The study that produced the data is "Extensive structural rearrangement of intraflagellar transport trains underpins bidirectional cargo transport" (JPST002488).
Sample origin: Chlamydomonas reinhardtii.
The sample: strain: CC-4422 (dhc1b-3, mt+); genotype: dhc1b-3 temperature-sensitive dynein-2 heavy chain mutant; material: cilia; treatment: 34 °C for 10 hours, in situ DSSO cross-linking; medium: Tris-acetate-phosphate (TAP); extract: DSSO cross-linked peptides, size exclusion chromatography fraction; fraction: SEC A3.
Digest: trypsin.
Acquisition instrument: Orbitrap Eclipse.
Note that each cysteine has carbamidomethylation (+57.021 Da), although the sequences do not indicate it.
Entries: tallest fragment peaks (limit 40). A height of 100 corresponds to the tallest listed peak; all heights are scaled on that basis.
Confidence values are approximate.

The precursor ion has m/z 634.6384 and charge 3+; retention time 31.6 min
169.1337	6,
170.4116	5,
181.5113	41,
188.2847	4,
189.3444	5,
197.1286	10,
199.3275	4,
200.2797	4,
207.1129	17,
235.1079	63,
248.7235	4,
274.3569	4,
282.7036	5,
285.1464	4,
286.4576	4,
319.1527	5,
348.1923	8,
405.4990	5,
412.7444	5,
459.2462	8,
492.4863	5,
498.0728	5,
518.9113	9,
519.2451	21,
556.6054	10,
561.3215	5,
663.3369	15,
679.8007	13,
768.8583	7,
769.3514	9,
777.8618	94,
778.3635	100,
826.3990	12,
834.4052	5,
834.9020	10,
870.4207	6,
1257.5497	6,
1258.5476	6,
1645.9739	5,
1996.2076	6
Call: YALPVTGNMEYGFFHR [good, 90%]
Modifications: none | Error: +0.2 ppm | Explained intensity: 73% | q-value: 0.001 | Protein match: Flagellar associated protein (fap144, A8JG37) | Position in protein: 87-102 | Species: Chlamydomonas reinhardtii | Order taken from the database: Y1-A2, P4-V5, G7-E10, G12-F13, F14-R16
Labelled peaks: 778.3635: y13(2+) isotope, 777.8618: y13(2+), 235.1079: b2, 207.1129: a2, 663.3369: y5, 679.8007: y11(2+), 826.3990: y6, 834.9020: y14(2+) isotope, 197.1286: int(PV), 556.6054: y14(3+), 518.9113: y13(3+), 769.3514: y13-NH3(2+), 459.2462: y3, 348.1923: b3, 768.8583: y13-H2O(2+), 1258.5476: y10 isotope, 1257.5497: y10, 169.1337: int(PV-CO), 834.4052: y14(2+)